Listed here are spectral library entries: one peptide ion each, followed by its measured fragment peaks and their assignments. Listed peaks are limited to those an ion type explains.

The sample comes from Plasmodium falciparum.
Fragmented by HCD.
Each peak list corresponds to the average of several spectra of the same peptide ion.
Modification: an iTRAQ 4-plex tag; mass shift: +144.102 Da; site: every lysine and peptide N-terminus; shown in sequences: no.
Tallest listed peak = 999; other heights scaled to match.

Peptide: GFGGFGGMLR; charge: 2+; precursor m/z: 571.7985
104.053	462	Imm-M
145.109	336	tag ion
158.093	232	y1-NH3
174.136	490	a1
175.120	999	y1
202.132	726	b1
246.092	94	int GGM
262.120	102	int FGG
271.178	249	y2-NH3
288.205	83	y2
321.206	298	a2
349.201	184	b2
463.246	268	b4
533.289	245	y5
562.797	79	prec-H2O++
582.319	184	a5
610.315	116	b5
667.337	119	b6
680.359	129	y6
724.358	581	b7
737.381	223	y7
794.403	591	y8
827.404	120	a8
855.399	214	b8
941.472	425	y9
Certainty: 99%